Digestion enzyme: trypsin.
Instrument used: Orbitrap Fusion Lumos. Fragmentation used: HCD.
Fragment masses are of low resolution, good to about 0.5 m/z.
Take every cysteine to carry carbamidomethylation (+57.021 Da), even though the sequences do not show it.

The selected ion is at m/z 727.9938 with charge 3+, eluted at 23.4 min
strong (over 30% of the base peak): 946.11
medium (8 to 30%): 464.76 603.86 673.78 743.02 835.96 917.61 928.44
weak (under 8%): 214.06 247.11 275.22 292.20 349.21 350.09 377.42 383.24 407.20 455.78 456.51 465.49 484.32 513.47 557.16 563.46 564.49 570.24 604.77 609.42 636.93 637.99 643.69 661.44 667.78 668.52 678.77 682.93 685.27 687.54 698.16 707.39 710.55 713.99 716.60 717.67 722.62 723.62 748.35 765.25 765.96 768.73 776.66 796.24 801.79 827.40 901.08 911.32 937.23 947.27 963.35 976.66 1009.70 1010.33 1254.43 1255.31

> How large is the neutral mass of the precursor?
2180.960 Da. Working: subtract the proton mass 1.00728 from the m/z, then multiply by 3.

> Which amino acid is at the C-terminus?
It is arginine (R).

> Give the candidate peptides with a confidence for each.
{"YKGYWYDYDYPSSYRR": 0.99}

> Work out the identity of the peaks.
946.11: y14^2, 464.76: y7^2, 673.78: y15^3, 835.96: y12^2 or b13-H2O^2, 603.86: y9^2, 743.02: y11^2, 917.61: y13^2 or b14-H2O^2, 928.44: y7, 292.20: b2, 275.22: b2-NH3, 748.35: y6-NH3, 661.44: y10^2, 383.24: y6^2, 349.21: b3, 1254.43: b9, 484.32: a4, 1010.33: y15^2, 1255.31: b9 iso1

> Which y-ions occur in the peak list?
y6, y7, y9, y10, y11, y14 and y15.

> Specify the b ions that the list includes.
b2, b3 and b9.

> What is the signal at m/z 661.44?
m/z: 661.44 | Ion: y10^2 | Description: the last 10 residues (DYDYPSSYRR), charge 2+